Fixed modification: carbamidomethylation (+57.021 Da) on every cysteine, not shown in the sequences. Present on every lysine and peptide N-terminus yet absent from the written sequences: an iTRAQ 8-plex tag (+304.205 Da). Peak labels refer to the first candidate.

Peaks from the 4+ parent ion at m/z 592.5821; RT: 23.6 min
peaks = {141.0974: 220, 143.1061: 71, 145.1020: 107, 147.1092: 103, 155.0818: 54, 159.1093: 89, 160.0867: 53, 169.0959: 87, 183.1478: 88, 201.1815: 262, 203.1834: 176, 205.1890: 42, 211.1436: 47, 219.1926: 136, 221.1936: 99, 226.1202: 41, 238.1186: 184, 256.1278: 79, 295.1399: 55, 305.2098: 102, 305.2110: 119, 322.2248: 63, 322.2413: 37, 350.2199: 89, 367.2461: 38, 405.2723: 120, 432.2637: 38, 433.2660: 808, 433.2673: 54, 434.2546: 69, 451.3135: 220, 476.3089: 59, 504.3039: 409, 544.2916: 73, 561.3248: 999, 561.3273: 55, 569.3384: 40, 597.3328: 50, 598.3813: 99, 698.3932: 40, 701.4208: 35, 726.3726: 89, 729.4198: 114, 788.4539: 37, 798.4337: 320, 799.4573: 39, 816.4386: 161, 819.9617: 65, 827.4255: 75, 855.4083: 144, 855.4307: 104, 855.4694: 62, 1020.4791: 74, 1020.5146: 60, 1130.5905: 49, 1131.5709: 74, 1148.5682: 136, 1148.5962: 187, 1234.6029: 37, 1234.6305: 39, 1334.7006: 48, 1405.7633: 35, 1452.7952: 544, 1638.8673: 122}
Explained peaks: 451.3135 y1+ | 598.3813 y2+ | 1452.7952 y9+ | 1638.8673 y11+ | 819.9617 y11++ | 855.4694 y12++ | 433.2673 b1+ | 504.3039 b2+ | 561.3273 b3+ | 729.4198 b5+ | 816.4386 b6+ | 544.2916 b3-NH3+ | 798.4337 b6-H2O+ | 405.2723 a1+ | 476.3089 a2+ | 701.4208 a5+ | 788.4539 a6+ | 238.1186 internal PAS-H2O | 256.1278 internal PAS | 597.3328 internal PLRTE | 726.3726 internal PLRTEE | 305.2110 tag ion
Plausible peptides:
1. QAGPASVPLRTEEEFK	0.99
Elemental formula: C91[13C]14H171N27[15N]2O32
Theoretical neutral mass: 2366.3055 Da
Mass error: -2.6 ppm
Bonds covered: 9 of 15

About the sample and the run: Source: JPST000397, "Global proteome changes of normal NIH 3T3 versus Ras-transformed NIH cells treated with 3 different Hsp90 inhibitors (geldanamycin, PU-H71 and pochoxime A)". The sample derives from Mus musculus. Proteolysis was carried out with trypsin. The instrument in this experiment was TripleTOF 5600.